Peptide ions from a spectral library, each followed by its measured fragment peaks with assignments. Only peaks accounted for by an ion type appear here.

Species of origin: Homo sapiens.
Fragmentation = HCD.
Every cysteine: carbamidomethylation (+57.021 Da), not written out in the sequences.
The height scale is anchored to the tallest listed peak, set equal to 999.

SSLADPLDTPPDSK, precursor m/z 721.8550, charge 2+
129.103	346 [y1-H2O]
130.087	85 [y1-NH3]
147.113	76 [y1]
157.062	74 [b2-H2O]
175.072	88 [b2]
234.145	122 [y2]
270.146	999 [b3-H2O]
288.156	328 [b3]
300.156	328 [internal LAD]
310.141	239 [internal PPD]
326.172	121 [internal DPL]
341.185	55 [b4-H2O]
359.196	199 [b4]
446.224	123 [y4]
456.204	98 [b5-H2O]
474.222	67 [b5]
525.267	131 [y5-H2O]
543.280	938 [y5]
644.328	467 [y6]
759.353	124 [y7]
969.502	538 [y9]
1084.522	78 [y10]
1085.526	95 [y10 iso1]
How sure: very strong

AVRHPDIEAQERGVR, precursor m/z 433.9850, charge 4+
110.071	49 [imm. H]
143.117	95 [a2]
175.118	79 [y1]
185.092	87 [internal PD-CO]
213.086	169 [internal PD]
232.639	109 [b4^2]
244.157	19 [y4^2]
327.212	349 [b3]
331.207	45 [y3]
338.679	397 [b6^2]
372.709	22 [y6^2]
395.222	46 [b7^2]
408.226	236 [y7^2]
423.888	856 [y11^3]
429.482	85 [parent-H2O^4]
429.733	43 [parent-H2O^4 iso1]
436.278	141 [a4]
447.244	23 [b4-NH3]
459.740	65 [b8^2]
463.741	53 [y8-H2O^2]
464.272	766 [b4]
469.572	52 [y12^3]
470.284	24 [y4-NH3]
472.747	451 [y8^2]
506.248	26 [internal RHPD]
520.781	18 [y9-NH3^2]
521.609	205 [y13^3]
529.289	864 [y9^2]
554.629	135 [y14^3]
586.803	999 [y10^2]
599.322	24 [y5-NH3]
635.329	275 [y11^2]
676.350	43 [b6]
How sure: very strong